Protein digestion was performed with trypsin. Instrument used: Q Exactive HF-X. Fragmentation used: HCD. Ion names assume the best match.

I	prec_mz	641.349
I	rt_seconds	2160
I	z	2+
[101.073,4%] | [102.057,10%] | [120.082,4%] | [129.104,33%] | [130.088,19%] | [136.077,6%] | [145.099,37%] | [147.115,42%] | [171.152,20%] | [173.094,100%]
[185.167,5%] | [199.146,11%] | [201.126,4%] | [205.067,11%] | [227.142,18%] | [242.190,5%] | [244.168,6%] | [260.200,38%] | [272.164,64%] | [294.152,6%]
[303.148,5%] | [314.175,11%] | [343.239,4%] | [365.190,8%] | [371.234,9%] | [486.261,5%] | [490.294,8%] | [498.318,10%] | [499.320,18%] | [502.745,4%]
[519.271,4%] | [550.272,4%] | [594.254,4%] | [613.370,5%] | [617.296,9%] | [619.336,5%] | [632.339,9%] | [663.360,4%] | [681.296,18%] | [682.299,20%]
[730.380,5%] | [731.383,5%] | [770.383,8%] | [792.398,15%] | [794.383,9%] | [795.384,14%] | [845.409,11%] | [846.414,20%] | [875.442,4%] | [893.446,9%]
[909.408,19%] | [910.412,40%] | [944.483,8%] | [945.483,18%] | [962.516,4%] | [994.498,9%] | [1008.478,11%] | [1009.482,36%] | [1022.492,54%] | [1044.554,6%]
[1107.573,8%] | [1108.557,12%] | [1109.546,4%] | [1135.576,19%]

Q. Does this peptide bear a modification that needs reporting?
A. Negative.

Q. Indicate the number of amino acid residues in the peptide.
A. Its length is 10 residues.

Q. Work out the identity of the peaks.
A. 147.115 = y1 | 260.200 = y2 | 490.294 = y4 | 619.336 = y5 | 962.516 = y8 | 550.272 = b4 | 663.360 = b5 | 792.398 = b6 | 893.446 = b7 | 1022.492 = b8 | 1135.576 = b9 | 129.104 = y1-H2O | 130.088 = y1-NH3 | 242.190 = y2-H2O | 371.234 = y3-H2O | 945.483 = y8-NH3 | 303.148 = b2-NH3 | 875.442 = b7-H2O | 502.745 = b8-H2O++ | 994.498 = a8 | 632.339 = parent-H2O++ | 102.057 = immonium E | 136.077 = immonium Y

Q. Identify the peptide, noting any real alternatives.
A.
1) YRTEIETELK [0.99]
Probably mixed in: TAVVDISNDAM[Oxidation]K/2 at m/z 640.32, with 173.094 = b2 | 272.164 = b3 | 294.152 = y2 | 365.190 = y3 | 486.261 = b5 | 681.296 = y6 | 794.383 = y7 | 909.408 = y8 | 1008.478 = y9